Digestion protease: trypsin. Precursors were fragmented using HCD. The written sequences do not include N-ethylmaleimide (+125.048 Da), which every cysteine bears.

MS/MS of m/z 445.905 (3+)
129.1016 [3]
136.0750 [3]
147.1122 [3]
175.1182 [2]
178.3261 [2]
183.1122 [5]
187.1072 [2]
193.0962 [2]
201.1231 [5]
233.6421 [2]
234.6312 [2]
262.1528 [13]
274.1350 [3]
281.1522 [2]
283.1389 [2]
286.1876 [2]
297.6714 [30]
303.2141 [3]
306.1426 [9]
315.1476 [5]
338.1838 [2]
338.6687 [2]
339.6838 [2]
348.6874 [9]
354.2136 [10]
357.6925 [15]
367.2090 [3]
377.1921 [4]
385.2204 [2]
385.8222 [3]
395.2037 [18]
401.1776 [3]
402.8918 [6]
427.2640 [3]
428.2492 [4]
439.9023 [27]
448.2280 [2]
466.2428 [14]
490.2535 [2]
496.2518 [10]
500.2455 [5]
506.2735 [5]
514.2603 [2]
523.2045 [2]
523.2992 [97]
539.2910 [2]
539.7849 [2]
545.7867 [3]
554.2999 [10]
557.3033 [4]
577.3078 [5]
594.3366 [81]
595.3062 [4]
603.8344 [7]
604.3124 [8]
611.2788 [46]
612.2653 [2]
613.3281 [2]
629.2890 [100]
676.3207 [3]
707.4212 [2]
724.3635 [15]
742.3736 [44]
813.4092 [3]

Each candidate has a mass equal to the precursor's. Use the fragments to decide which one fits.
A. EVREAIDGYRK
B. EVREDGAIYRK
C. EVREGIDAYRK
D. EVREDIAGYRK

Answer: D
Matched b and y ion counts: 11 for A, 12 for B, 8 for C and 18 for D.

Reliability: almost certain
Ion assignments: 147.11 (y1), 303.21 (y2), 233.64 (y3++), 523.30 (y4), 262.15 (y4++), 594.34 (y5), 297.67 (y5++), 707.42 (y6), 354.21 (y6++), 554.30 (y9++), 603.83 (y10++), 402.89 (y10+++), 385.22 (b3), 514.26 (b4), 629.29 (b5), 315.15 (b5++), 742.37 (b6), 813.41 (b7), 595.31 (b10++), 129.10 (y1-H2O), 286.19 (y2-NH3), 506.27 (y4-NH3), 577.31 (y5-NH3), 545.79 (y9-NH3++), 367.21 (b3-H2O), 496.25 (b4-H2O), 611.28 (b5-H2O), 612.27 (b5-NH3), 306.14 (b5-H2O++), 724.36 (b6-H2O), 201.12 (a2), 439.90 (prec-H2O+++), 377.19 (internal-GYR), 401.18 (internal-RED), 448.23 (internal-AGYR), 500.25 (internal-VRED), 136.08 (immonium Y)